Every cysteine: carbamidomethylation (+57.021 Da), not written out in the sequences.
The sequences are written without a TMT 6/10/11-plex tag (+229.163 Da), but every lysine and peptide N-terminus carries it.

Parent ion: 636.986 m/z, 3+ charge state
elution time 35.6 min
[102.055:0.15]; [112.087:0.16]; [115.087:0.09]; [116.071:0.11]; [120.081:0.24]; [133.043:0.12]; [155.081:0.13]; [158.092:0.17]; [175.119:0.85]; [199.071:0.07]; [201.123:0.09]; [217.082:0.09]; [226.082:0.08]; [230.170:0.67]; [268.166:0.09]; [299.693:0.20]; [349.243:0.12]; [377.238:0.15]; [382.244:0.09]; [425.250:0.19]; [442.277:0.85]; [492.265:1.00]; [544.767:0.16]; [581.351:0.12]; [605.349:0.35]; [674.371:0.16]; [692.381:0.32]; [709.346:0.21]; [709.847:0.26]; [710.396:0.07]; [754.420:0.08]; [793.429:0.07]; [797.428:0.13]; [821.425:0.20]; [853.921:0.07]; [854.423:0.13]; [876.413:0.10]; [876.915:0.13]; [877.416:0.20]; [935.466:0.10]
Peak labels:
175.12	y1
442.28	y4
299.69	y5++
544.77	y9++
709.35	y12++
377.24	b1
492.27	b2
605.35	b3
692.38	b4
821.43	b5
935.47	b6
158.09	y1-NH3
425.25	y4-NH3
581.35	y5-NH3
710.40	y6-NH3
797.43	y7-NH3
674.37	b4-H2O
349.24	a1
793.43	a5
155.08	internal PG
199.07	internal SE-H2O
201.12	internal LS
217.08	internal SE
268.17	internal PGL
102.06	imm(E)
112.09	imm(R-NH3)
120.08	imm(F)
133.04	imm(C(cam))
230.17	whole tag
709.85	y12++ isotope
Sequence: FDLSENCSERPGLR [almost certain, 99%]
PTMs: only the fixed ones
Molecular formula: C77[13C]4H130N23[15N]O27S
Bond coverage: 9 of 13
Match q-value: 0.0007
Taxon: Mus musculus
Neutral mass: 1907.936 Da
Residues the ladder does not order: C7-E9, P11-L13

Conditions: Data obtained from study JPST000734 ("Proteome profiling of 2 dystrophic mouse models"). The sample was obtained from Mus musculus. Sample conditions: strain: C57BL/6 background; material: tibialis anterior muscle; health: mixed: healthy and Duchenne muscular dystrophy models; multiplexed genotypes: wild type, mdx, mdx52 (3 mice each); fraction: IEF fraction 59. The proteins were cleaved with trypsin. Setup: Q Exactive, HCD.